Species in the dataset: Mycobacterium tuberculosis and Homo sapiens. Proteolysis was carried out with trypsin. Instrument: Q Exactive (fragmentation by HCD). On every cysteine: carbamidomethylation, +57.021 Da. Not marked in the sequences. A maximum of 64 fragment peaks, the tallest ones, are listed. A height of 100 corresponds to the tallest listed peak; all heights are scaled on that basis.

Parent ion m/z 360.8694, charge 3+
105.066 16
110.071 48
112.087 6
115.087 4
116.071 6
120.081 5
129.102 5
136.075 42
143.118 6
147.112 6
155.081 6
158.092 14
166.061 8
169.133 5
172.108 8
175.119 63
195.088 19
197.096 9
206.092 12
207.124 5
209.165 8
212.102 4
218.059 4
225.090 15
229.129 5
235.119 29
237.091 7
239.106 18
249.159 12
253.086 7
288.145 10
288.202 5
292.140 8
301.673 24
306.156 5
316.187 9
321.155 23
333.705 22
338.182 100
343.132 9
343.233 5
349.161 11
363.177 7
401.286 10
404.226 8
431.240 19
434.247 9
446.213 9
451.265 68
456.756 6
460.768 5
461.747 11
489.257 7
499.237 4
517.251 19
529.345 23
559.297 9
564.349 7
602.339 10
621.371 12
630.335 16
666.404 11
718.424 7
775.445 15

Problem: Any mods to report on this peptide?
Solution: No, none to report.

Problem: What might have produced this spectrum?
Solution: APHGPGLIYR
P(correct): 99%

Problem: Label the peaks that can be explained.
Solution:
ion	m/z
imm. H	110.071
imm. R-NH3	112.087
imm. Y	136.075
int GP	155.081
y1-NH3	158.092
y1	175.119
int HG	195.088
int PH-CO	207.124
int GPG	212.102
int PH	235.119
b3-H2O	288.145
int PHG	292.140
b3	306.156
y2-NH3	321.155
y2	338.182
int HGPG	349.161
b4	363.177
int PHGPG	446.213
y3	451.265
y8 2+	456.756
a6	489.257
b6-H2O	499.237
b6	517.251
int PHGPGL	559.297
y4	564.349
a7	602.339
y5	621.371
b7	630.335
y6	718.424
y7	775.445